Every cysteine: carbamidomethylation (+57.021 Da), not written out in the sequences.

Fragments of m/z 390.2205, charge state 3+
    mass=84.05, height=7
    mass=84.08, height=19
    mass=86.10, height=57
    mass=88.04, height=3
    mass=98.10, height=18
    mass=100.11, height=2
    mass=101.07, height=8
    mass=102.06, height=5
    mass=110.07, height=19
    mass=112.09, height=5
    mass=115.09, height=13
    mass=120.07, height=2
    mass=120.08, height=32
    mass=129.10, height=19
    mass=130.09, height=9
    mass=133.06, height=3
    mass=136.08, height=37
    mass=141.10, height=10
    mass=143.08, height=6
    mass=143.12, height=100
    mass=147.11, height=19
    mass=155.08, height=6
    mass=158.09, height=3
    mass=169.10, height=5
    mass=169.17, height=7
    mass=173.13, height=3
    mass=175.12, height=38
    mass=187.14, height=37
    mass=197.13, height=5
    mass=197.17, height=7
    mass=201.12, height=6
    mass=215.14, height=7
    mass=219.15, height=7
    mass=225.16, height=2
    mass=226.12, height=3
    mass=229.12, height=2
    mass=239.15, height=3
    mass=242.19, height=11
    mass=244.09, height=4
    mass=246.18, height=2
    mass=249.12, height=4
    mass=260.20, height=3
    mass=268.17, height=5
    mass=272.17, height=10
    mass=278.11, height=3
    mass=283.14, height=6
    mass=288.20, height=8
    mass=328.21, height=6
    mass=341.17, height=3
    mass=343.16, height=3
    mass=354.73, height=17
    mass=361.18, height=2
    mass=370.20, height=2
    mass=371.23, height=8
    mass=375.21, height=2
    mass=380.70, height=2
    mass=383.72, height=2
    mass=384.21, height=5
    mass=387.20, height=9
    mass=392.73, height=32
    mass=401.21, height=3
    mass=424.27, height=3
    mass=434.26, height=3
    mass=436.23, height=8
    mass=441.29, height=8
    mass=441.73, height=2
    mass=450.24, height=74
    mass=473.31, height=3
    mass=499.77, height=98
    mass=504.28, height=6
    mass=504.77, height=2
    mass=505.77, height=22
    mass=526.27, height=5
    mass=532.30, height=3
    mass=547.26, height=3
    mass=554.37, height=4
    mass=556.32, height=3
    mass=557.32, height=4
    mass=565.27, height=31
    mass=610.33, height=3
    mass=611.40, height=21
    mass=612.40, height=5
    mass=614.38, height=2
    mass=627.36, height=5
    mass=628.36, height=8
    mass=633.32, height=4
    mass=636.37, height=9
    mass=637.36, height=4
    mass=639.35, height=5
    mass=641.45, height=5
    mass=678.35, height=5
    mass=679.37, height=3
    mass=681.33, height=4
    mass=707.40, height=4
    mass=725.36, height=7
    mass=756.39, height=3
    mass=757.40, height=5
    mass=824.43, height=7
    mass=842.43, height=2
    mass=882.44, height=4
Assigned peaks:
147.11 → y(1) +K
246.18 → y(2) +V
173.13 → y(3)^2+ +V
143.08 → b(2) +AA
610.33 → b(7)
725.36 → b(8) +D
824.43 → b(9) +V
129.10 → y(1)-H2O
130.09 → y(1)-NH3
115.09 → a(2)
384.21 → precursor-H2O^3+
84.05 → E-H2O immonium
84.08 → K-NH3 immonium
88.04 → D immonium
102.06 → E immonium
Call: AAAAVEPDVVVK
ID confidence: very low

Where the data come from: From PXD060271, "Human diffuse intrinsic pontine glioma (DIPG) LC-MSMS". Species sampled: Homo sapiens. Experimental condition: material: cells; extract: anti-Flag immunoprecipitation. The sample was digested using trypsin. Note that the data were acquired on Q Exactive HF with HCD fragmentation.